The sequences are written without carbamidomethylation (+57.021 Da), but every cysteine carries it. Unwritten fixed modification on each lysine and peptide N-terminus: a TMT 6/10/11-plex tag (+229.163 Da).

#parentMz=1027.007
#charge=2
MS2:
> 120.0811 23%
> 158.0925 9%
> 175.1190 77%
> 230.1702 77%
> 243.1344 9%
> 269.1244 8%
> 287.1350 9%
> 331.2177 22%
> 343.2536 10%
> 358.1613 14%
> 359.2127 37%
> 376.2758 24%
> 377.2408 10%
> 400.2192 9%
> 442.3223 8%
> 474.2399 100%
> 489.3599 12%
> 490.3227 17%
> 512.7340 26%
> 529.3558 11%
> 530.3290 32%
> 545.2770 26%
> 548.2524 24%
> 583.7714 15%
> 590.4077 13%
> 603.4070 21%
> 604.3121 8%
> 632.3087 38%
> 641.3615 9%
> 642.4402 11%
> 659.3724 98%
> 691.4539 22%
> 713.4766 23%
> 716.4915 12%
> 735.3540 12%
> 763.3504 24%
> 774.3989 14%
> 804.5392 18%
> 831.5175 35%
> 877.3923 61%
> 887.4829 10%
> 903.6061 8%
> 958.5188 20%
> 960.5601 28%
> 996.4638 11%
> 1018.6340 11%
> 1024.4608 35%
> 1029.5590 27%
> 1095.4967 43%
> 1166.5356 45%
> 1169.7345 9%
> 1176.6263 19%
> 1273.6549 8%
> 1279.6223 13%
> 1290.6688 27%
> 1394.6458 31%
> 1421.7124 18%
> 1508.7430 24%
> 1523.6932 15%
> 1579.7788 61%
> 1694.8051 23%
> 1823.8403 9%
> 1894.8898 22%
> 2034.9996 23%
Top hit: EDASMNFAAIDELLER [99%]
Modified residues: only the fixed ones | Bond coverage: 13 of 15 | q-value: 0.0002 | Source protein: Urease accessory protein UreG (ureG, Q99RX9) | Residues: 76-91 | Taxon: Staphylococcus aureus | Observed mass: 2051.999 Da | Order not fixed by the main ion series: L13-E15
Assigned peaks: 474.2399 (b2), 659.3724 (y5), 175.1190 (y1), 230.1702 (intact tag), 1579.7788 (y14), 877.3923 (b6), 1166.5356 (b9), 1095.4967 (b8), 632.3087 (b4), 359.2127 (b1), 1024.4608 (b7), 530.3290 (y4), 1394.6458 (b11), 1029.5590 (y9), 1290.6688 (y11), 545.2770 (b3), 1508.7430 (y13), 763.3504 (b5), 1694.8051 (y15), 120.0811 (F immonium), 331.2177 (a1), 958.5188 (y8), 1176.6263 (y10), 1421.7124 (y12), 1523.6932 (b12), 774.3989 (y6), 358.1613 (internal IDE), 1279.6223 (b10), 735.3540 (a5), 996.4638 (a7), 887.4829 (y7), 287.1350 (y2-NH3), 400.2192 (y3-NH3), 243.1344 (internal EL), 641.3615 (y5-H2O), 158.0925 (y1-NH3), 604.3121 (a4)

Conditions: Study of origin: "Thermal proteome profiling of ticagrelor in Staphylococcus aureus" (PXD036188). The analysed material came from Staphylococcus aureus. Recorded for this sample: tmt mix: ticagrelor doses and temperatures (2D thermal proteome profiling). Proteins were subjected to digestion with trypsin. Recorded on Q Exactive.